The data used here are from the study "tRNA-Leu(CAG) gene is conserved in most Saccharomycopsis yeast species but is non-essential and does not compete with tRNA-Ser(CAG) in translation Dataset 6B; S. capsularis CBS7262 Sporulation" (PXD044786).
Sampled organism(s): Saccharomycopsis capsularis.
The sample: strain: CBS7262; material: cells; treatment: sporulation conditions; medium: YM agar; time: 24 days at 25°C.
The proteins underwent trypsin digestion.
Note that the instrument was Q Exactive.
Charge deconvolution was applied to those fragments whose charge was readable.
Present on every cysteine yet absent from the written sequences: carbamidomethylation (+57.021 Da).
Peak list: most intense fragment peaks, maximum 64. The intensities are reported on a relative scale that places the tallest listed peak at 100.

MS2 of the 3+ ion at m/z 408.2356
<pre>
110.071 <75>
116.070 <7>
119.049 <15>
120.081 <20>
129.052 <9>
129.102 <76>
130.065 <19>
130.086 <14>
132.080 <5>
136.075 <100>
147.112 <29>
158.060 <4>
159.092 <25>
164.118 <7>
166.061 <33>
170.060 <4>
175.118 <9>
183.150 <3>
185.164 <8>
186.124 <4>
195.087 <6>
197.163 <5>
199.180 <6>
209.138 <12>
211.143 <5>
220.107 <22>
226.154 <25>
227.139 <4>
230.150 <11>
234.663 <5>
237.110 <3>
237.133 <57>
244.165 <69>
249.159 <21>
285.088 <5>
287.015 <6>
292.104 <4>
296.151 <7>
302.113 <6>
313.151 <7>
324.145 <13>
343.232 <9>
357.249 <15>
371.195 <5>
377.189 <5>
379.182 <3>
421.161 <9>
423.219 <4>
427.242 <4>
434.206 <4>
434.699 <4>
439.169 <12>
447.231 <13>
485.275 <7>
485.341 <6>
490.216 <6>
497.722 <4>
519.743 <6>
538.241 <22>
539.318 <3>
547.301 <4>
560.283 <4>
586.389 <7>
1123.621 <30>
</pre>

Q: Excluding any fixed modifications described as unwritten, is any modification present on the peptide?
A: Nope.

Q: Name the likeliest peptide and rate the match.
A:
1. VHWDVTKLPK | firm, 99%

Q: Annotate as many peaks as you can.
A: {"Imm-H": 110.07, "y1-H2O": 129.10, "y1-NH3": 130.09, "y1": 147.11, "Imm-W": 159.09, "internal LP-CO": 183.15, "a2": 209.14, "internal LP": 211.14, "y2-H2O": 226.15, "y2-NH3": 227.14, "internal TK": 230.15, "y4-NH3^2": 234.66, "b2": 237.13, "y2": 244.17, "internal HW-CO": 296.15, "internal WD": 302.11, "internal HW": 324.15, "y6^2": 343.23, "y3": 357.25, "internal HWD": 439.17, "y8-NH3^2": 485.28, "y4": 485.34, "b4": 538.24, "y5": 586.39, "y9": 1123.62}

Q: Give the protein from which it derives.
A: Superoxide dismutase copper/zinc binding domain-containing protein (DASC09_044050, A0AAV5QRA6, Saccharomycopsis crataegensis), residues 62 to 71.

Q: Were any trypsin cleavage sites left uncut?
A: The peptide has 1, after K7.